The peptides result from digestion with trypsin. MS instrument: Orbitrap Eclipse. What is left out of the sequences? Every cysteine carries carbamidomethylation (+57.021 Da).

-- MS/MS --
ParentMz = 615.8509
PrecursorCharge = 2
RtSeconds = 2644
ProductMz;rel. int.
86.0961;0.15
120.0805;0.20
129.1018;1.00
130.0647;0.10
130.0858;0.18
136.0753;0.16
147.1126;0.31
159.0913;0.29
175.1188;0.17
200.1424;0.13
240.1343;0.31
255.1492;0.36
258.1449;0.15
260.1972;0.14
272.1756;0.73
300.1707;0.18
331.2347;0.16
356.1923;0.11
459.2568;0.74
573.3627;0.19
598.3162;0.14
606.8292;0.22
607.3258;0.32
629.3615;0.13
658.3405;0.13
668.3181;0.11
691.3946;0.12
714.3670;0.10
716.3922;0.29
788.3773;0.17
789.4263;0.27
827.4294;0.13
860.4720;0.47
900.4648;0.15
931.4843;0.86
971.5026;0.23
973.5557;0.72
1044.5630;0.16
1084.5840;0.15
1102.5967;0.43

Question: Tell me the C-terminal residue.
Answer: Residue: lysine (K).

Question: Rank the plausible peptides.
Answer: KELATDIEALK - near certain, 99%

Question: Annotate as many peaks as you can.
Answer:
- 147.11: y1
- 260.20: y2
- 331.23: y3
- 573.36: y5
- 860.47: y8
- 973.56: y9
- 1102.60: y10
- 258.14: b2
- 658.34: b6
- 900.46: b8
- 971.50: b9
- 1084.58: b10
- 129.10: y1-H2O
- 130.09: y1-NH3
- 240.13: b2-H2O
- 86.10: immonium L/I

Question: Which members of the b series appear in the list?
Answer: b2, b6, b8, b9 and b10.

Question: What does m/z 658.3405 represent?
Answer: m/z 658.3405 is labelled b6, which refers to the first 6 residues (KELATD), charge 1+.

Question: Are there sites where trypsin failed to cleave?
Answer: 1 skipped, after K1.

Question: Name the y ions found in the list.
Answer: y1, y2, y3, y5, y8, y9 and y10.